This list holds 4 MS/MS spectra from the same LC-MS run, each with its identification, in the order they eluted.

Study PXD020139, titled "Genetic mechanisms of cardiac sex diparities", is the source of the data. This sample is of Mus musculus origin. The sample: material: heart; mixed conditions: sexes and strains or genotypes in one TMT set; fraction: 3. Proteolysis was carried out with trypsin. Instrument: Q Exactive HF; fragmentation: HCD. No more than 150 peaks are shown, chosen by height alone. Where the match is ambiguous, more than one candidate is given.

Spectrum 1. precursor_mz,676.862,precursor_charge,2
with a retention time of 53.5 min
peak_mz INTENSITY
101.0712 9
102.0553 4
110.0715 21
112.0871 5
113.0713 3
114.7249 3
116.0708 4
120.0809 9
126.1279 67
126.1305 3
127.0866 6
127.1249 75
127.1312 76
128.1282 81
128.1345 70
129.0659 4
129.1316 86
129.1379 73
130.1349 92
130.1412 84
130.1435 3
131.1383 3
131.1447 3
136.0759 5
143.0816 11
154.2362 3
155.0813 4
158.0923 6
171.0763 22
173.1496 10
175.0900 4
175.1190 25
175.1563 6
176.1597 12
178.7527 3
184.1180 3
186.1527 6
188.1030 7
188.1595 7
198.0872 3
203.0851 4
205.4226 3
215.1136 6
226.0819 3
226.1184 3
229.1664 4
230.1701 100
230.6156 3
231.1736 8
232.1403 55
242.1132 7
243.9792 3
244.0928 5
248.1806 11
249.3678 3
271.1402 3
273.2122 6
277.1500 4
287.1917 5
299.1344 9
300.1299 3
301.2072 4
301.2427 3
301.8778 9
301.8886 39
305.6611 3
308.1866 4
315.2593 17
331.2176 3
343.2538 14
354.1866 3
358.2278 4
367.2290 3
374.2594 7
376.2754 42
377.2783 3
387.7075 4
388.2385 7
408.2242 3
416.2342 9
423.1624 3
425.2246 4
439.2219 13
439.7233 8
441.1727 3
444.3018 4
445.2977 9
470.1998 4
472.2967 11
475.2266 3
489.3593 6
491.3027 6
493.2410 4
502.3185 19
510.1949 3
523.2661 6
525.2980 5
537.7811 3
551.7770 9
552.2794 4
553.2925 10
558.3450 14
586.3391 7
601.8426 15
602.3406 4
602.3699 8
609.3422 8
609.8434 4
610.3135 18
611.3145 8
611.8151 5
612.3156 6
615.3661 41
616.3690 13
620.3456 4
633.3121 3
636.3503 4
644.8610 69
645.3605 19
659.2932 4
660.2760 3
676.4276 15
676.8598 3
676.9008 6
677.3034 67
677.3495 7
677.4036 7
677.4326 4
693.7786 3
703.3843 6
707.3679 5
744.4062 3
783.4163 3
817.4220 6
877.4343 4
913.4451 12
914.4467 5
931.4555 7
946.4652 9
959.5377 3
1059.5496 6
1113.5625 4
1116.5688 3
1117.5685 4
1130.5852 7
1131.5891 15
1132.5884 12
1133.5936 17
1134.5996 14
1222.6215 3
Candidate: (tmt)-IENM(ox)EDK(tmt)
Assignment confidence: probable, 90%
Runners-up: -
PTMs: a TMT 6/10/11-plex tag on the N-terminus, oxidation on M4 and a TMT 6/10/11-plex tag on K7
Formula: C51[13C]8H99N11[15N]2O20S
Calculated mass: 1351.7059 Da
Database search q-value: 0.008
Organism: Mus musculus
Observed mass: 1351.709 Da
Explained peaks: [(376.2754, "y1+"), (491.3027, "y2+"), (620.3456, "y3+"), (343.2538, "b1+"), (472.2967, "b2+"), (586.3391, "b3+"), (703.3843, "y4-CH4SO+"), (817.4220, "y5-CH4SO+"), (946.4652, "y6-CH4SO+"), (913.4451, "b6-CH4SO+"), (315.2593, "a1+"), (444.3018, "a2+"), (558.3450, "a3+"), (644.8610, "p-CH4SO++"), (676.8598, "p++"), (102.0553, "immonium E"), (230.1701, "tag ion"), (126.1279, "tag reporter"), (126.1305, "tag reporter"), (127.1249, "tag reporter"), (127.1312, "tag reporter"), (128.1282, "tag reporter"), (128.1345, "tag reporter"), (129.1316, "tag reporter"), (129.1379, "tag reporter"), (130.1349, "tag reporter"), (130.1412, "tag reporter"), (130.1435, "tag reporter"), (131.1383, "tag reporter"), (131.1447, "tag reporter"), (231.1736, "tag ion iso1"), (377.2783, "y1+ iso1"), (645.3605, "p-CH4SO++ iso1"), (914.4467, "b6-CH4SO+ iso1")]

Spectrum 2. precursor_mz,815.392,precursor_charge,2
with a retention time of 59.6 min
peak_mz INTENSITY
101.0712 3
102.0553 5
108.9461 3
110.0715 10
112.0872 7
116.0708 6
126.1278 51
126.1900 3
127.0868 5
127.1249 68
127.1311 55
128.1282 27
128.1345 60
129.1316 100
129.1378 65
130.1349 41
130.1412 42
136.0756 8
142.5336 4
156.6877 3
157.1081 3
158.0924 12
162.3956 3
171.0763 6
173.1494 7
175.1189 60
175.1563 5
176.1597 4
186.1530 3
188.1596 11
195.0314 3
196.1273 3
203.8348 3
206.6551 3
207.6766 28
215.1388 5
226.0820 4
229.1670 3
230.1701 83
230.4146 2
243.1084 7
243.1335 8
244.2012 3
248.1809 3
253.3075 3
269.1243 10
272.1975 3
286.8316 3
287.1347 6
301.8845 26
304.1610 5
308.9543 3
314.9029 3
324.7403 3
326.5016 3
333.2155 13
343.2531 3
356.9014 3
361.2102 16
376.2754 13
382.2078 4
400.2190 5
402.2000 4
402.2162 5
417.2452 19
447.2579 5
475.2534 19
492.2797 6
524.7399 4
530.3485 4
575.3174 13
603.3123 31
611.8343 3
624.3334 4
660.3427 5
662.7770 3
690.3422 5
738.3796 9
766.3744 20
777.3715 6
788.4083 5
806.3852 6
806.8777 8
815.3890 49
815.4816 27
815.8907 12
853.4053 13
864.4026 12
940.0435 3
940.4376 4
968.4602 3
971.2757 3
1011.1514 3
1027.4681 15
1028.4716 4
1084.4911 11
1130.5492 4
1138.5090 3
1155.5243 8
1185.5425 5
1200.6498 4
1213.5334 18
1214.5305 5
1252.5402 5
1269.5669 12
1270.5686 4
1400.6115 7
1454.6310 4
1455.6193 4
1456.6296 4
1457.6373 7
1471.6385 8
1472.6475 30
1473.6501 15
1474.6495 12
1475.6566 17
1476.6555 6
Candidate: (tmt)-MNQYSSSGELER
Assignment confidence: secure, 99%
Runners-up: -
PTMs: a TMT 6/10/11-plex tag on the N-terminus
Formula: C64[13C]4H109N18[15N]O25S
Calculated mass: 1628.7667 Da
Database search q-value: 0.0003
Organism: Mus musculus
Observed mass: 1628.769 Da
Explained peaks: [(175.1189, "y1+"), (304.1610, "y2+"), (417.2452, "y3+"), (690.3422, "y6+"), (777.3715, "y7+"), (864.4026, "y8+"), (1155.5243, "y10+"), (1269.5669, "y11+"), (361.2102, "b1+"), (475.2534, "b2+"), (603.3123, "b3+"), (766.3744, "b4+"), (853.4053, "b5+"), (940.4376, "b6+"), (1027.4681, "b7+"), (1084.4911, "b8+"), (1213.5334, "b9+"), (157.1081, "y1-H2O+"), (158.0924, "y1-NH3+"), (287.1347, "y2-NH3+"), (400.2190, "y3-NH3+"), (1138.5090, "y10-NH3+"), (1252.5402, "y11-NH3+"), (333.2155, "a1+"), (447.2579, "a2+"), (575.3174, "a3+"), (738.3796, "a4+"), (1185.5425, "a9+"), (806.3852, "p-H2O++"), (806.8777, "p-NH3++"), (815.3890, "p++"), (215.1388, "internal EL-CO"), (243.1084, "internal NQ"), (243.1335, "internal EL"), (101.0712, "immonium Q"), (102.0553, "immonium E"), (112.0872, "immonium R-NH3"), (136.0756, "immonium Y"), (230.1701, "tag ion"), (126.1278, "tag reporter"), (127.1249, "tag reporter"), (127.1311, "tag reporter"), (128.1282, "tag reporter"), (128.1345, "tag reporter"), (129.1316, "tag reporter"), (129.1378, "tag reporter"), (130.1349, "tag reporter"), (130.1412, "tag reporter"), (815.8907, "p++ iso1"), (1028.4716, "b7+ iso1"), (1214.5305, "b9+ iso1"), (1270.5686, "y11+ iso1")]

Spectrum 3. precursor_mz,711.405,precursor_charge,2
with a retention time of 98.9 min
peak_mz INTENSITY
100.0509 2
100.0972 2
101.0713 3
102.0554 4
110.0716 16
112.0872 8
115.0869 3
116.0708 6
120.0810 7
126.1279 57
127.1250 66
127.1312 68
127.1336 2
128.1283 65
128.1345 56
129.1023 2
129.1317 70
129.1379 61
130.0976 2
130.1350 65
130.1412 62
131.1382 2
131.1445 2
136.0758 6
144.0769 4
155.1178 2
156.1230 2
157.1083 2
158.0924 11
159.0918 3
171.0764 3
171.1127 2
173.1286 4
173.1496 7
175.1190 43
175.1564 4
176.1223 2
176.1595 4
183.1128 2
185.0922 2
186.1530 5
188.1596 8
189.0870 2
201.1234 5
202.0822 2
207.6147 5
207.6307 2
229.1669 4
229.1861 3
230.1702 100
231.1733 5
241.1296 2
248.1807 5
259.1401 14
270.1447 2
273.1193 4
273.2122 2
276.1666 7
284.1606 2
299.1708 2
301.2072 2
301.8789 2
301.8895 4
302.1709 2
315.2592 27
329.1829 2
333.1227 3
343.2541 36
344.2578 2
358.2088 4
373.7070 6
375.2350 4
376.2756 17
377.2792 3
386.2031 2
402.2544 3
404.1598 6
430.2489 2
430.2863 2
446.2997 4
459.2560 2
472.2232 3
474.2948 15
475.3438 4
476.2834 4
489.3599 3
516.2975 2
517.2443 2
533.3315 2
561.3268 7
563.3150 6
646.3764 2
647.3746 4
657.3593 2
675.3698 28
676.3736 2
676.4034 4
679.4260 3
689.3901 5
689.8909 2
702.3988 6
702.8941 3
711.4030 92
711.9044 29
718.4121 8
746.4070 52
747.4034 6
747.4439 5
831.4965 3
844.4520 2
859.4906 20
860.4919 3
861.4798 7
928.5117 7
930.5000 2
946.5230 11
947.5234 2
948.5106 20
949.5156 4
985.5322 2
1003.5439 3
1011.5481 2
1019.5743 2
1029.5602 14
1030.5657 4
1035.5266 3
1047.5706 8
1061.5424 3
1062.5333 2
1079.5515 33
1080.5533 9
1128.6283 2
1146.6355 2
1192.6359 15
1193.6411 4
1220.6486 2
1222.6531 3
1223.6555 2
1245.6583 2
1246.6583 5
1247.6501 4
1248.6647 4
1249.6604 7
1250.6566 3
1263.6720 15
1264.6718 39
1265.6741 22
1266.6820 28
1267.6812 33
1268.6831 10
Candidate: (tmt)-LMSNALSTVTR
Assignment confidence: secure, 99%
Runners-up: -
PTMs: a TMT 6/10/11-plex tag on the N-terminus
Formula: C57[13C]4H109N16[15N]O19S
Calculated mass: 1420.7911 Da
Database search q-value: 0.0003
Organism: Mus musculus
Observed mass: 1420.795 Da
Explained peaks: [(175.1190, "y1+"), (276.1666, "y2+"), (375.2350, "y3+"), (476.2834, "y4+"), (563.3150, "y5+"), (676.4034, "y6+"), (861.4798, "y8+"), (948.5106, "y9+"), (1079.5515, "y10+"), (343.2541, "b1+"), (474.2948, "b2+"), (561.3268, "b3+"), (675.3698, "b4+"), (746.4070, "b5+"), (859.4906, "b6+"), (946.5230, "b7+"), (1047.5706, "b8+"), (1146.6355, "b9+"), (157.1083, "y1-H2O+"), (158.0924, "y1-NH3+"), (259.1401, "y2-NH3+"), (358.2088, "y3-NH3+"), (459.2560, "y4-NH3+"), (844.4520, "y8-NH3+"), (930.5000, "y9-H2O+"), (1061.5424, "y10-H2O+"), (657.3593, "b4-H2O+"), (928.5117, "b7-H2O+"), (1029.5602, "b8-H2O+"), (1128.6283, "b9-H2O+"), (315.2592, "a1+"), (446.2997, "a2+"), (533.3315, "a3+"), (647.3746, "a4+"), (718.4121, "a5+"), (831.4965, "a6+"), (1019.5743, "a8+"), (702.3988, "p-H2O++"), (711.4030, "p++"), (171.0764, "internal ST-H2O"), (173.1286, "internal LS-CO"), (183.1128, "internal LS-H2O"), (189.0870, "internal ST"), (201.1234, "internal LS"), (202.0822, "internal SN"), (273.1193, "internal SNA"), (284.1606, "internal LST-H2O"), (299.1708, "internal NAL"), (302.1709, "internal LST"), (333.1227, "internal MSN"), (386.2031, "internal SNAL"), (404.1598, "internal MSNA"), (112.0872, "immonium R-NH3"), (230.1702, "tag ion"), (126.1279, "tag reporter"), (127.1250, "tag reporter"), (127.1312, "tag reporter"), (127.1336, "tag reporter"), (128.1283, "tag reporter"), (128.1345, "tag reporter"), (129.1317, "tag reporter"), (129.1379, "tag reporter"), (130.1350, "tag reporter"), (130.1412, "tag reporter"), (131.1382, "tag reporter"), (131.1445, "tag reporter"), (176.1223, "y1+ iso1"), (231.1733, "tag ion iso1"), (344.2578, "b1+ iso1"), (676.3736, "b4+ iso1"), (702.8941, "p-H2O++ iso1"), (711.9044, "p++ iso1"), (747.4034, "b5+ iso1"), (860.4919, "b6+ iso1"), (947.5234, "b7+ iso1"), (949.5156, "y9+ iso1"), (1030.5657, "b8-H2O+ iso1"), (1080.5533, "y10+ iso1")]

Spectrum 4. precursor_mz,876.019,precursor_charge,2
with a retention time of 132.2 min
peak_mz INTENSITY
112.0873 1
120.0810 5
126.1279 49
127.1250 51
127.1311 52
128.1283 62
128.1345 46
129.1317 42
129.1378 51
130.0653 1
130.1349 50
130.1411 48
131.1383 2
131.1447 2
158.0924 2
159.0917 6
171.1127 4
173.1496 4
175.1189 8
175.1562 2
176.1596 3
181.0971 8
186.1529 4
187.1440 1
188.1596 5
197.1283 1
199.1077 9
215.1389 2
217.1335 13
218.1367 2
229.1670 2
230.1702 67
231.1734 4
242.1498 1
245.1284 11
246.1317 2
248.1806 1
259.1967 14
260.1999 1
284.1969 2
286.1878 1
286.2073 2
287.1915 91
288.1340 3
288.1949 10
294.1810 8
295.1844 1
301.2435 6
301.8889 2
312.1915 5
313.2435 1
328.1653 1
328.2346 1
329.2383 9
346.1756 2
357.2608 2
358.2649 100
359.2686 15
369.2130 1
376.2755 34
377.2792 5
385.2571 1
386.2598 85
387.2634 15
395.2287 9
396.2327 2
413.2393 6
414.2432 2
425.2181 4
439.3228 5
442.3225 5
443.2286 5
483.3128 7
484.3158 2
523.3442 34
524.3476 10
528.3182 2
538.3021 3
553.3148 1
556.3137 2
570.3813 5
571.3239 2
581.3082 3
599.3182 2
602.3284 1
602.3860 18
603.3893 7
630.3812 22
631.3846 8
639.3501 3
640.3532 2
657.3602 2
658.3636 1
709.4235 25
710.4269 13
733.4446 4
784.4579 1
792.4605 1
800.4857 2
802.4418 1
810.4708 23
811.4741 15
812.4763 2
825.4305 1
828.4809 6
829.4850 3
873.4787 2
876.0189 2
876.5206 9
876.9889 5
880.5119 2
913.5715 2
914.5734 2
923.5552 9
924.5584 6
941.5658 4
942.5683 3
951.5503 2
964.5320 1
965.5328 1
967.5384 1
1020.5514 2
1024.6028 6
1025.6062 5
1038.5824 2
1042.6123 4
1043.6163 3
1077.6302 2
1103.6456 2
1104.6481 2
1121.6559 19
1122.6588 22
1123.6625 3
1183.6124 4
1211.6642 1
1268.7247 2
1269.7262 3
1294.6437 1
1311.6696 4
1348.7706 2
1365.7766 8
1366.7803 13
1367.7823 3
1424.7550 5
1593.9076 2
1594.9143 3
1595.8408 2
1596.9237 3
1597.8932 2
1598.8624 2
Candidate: (tmt)-GVPFPTLTWFK(tmt)
Assignment confidence: secure, 99%
Runners-up: -
PTMs: a TMT 6/10/11-plex tag on the N-terminus and a TMT 6/10/11-plex tag on K11
Formula: C82[13C]8H133N15[15N]2O18
Calculated mass: 1750.0224 Da
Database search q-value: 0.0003
Organism: Mus musculus
Observed mass: 1750.023 Da
Explained peaks: [(376.2755, "y1+"), (523.3442, "y2+"), (709.4235, "y3+"), (810.4708, "y4+"), (923.5552, "y5+"), (1024.6028, "y6+"), (1121.6559, "y7+"), (1268.7247, "y8+"), (1365.7766, "y9+"), (287.1915, "b1+"), (386.2598, "b2+"), (483.3128, "b3+"), (630.3812, "b4+"), (828.4809, "b6+"), (941.5658, "b7+"), (1042.6123, "b8+"), (792.4605, "y4-H2O+"), (1103.6456, "y7-H2O+"), (259.1967, "a1+"), (358.2649, "a2+"), (602.3860, "a4+"), (800.4857, "a6+"), (913.5715, "a7+"), (876.0189, "p++"), (171.1127, "internal PT-CO"), (181.0971, "internal PT-H2O"), (187.1440, "internal TL-CO"), (197.1283, "internal VP"), (199.1077, "internal PT"), (215.1389, "internal TL"), (217.1335, "internal PF-CO"), (245.1284, "internal PF"), (288.1340, "internal TW"), (294.1810, "internal PTL-H2O"), (312.1915, "internal PTL"), (328.1653, "internal FPT-H2O"), (346.1756, "internal FPT"), (413.2393, "internal PTLT"), (443.2286, "internal PFPT"), (556.3137, "internal PFPTL"), (599.3182, "internal PTLTW"), (657.3602, "internal PFPTLT"), (120.0810, "immonium F"), (159.0917, "immonium W"), (230.1702, "tag ion"), (126.1279, "tag reporter"), (127.1250, "tag reporter"), (127.1311, "tag reporter"), (128.1283, "tag reporter"), (128.1345, "tag reporter"), (129.1317, "tag reporter"), (129.1378, "tag reporter"), (130.1349, "tag reporter"), (130.1411, "tag reporter"), (131.1383, "tag reporter"), (131.1447, "tag reporter"), (218.1367, "internal PF-CO iso1"), (231.1734, "tag ion iso1"), (246.1317, "internal PF iso1"), (260.1999, "a1+ iso1"), (288.1949, "b1+ iso1"), (295.1844, "internal PTL-H2O iso1"), (359.2686, "a2+ iso1"), (377.2792, "y1+ iso1"), (387.2634, "b2+ iso1"), (414.2432, "internal PTLT iso1"), (484.3158, "b3+ iso1"), (524.3476, "y2+ iso1"), (603.3893, "a4+ iso1"), (631.3846, "b4+ iso1"), (658.3636, "internal PFPTLT iso1"), (710.4269, "y3+ iso1"), (811.4741, "y4+ iso1"), (812.4763, "y4+ iso2"), (829.4850, "b6+ iso1"), (914.5734, "a7+ iso1"), (924.5584, "y5+ iso1"), (942.5683, "b7+ iso1"), (1025.6062, "y6+ iso1"), (1043.6163, "b8+ iso1"), (1104.6481, "y7-H2O+ iso1"), (1122.6588, "y7+ iso1"), (1123.6625, "y7+ iso2"), (1269.7262, "y8+ iso1"), (1366.7803, "y9+ iso1"), (1367.7823, "y9+ iso2")]
Probably co-isolated: (tmt)-VIQYFASIAAIGDR (2+, m/z 877.00): y1+ 175.1189, b2+ 442.3225, b3+ 570.3813, y6+ 602.3284, b4+ 733.4446, y8+ 802.4418, y9+ 873.4787, b5+ 880.5119, b6+ 951.5503, y10+ 1020.5514, b7+ 1038.5824, y11+ 1183.6124, y12+ 1311.6696, y13+ 1424.7550